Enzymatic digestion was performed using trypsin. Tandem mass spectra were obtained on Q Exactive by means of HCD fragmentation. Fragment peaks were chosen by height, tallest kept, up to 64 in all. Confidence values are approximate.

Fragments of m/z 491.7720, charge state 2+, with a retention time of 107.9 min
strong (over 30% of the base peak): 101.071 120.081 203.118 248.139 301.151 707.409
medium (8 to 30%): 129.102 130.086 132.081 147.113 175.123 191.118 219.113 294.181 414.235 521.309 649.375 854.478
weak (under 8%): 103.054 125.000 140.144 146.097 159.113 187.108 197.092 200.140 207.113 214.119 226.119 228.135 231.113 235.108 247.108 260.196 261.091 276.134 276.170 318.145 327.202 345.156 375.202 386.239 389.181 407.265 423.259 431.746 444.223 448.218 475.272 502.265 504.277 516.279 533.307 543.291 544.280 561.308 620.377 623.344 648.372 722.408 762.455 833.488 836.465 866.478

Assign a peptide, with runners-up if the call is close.
[Carbamidomethyl]-AFSVNIFK (90%)

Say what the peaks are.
{"y1": 147.11, "y2": 294.18, "y3": 407.27, "y4": 521.31, "y5": 620.38, "y6": 707.41, "y7": 854.48, "b2": 276.13, "y1-18": 129.10, "y1-17": 130.09, "y2-18": 276.17, "y4-17": 504.28, "y7-18": 836.47, "b3-18": 345.16, "b4-18": 444.22, "a1": 101.07, "a2": 248.14, "int. SV-28": 159.11, "int. SV": 187.11, "int. NI-28": 200.14, "int. FS-28": 207.11, "int. VN": 214.12, "int. NI": 228.14, "int. FS": 235.11, "int. SVN": 301.15, "int. VNI": 327.20, "int. NIF": 375.20, "int. SVNI": 414.24, "int. FSVN": 448.22, "immonium F": 120.08}

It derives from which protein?
Lysosome-associated membrane glycoprotein 1 (LAMP1, P11279), residues 349 to 356.

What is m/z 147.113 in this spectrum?
At m/z 147.113 the ion is y1, which denotes the last residue (K), charge 1+.

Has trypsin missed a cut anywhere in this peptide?
No.